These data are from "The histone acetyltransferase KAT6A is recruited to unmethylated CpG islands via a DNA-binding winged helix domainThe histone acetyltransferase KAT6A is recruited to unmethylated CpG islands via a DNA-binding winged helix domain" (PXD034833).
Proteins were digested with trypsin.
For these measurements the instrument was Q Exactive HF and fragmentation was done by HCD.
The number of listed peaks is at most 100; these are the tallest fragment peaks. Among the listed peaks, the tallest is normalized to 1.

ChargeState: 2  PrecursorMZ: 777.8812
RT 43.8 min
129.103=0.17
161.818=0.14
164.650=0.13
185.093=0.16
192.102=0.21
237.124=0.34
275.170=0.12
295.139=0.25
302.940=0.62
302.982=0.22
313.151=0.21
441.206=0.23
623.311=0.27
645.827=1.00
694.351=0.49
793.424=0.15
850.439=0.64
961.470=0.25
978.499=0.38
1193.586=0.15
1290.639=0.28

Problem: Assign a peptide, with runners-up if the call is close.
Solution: YTPSQQGVAFNSGAK - 0.99

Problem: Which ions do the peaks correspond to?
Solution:
ion	m/z
y1-H2O	129.10
int PS	185.09
a2	237.12
y3	275.17
int PSQ-H2O	295.14
int PSQ	313.15
int PSQQ	441.21
y6	623.31
y13++	645.83
y7	694.35
y8	793.42
y9	850.44
y10-NH3	961.47
y10	978.50
y12	1193.59
y13	1290.64

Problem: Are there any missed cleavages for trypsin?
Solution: No missed sites.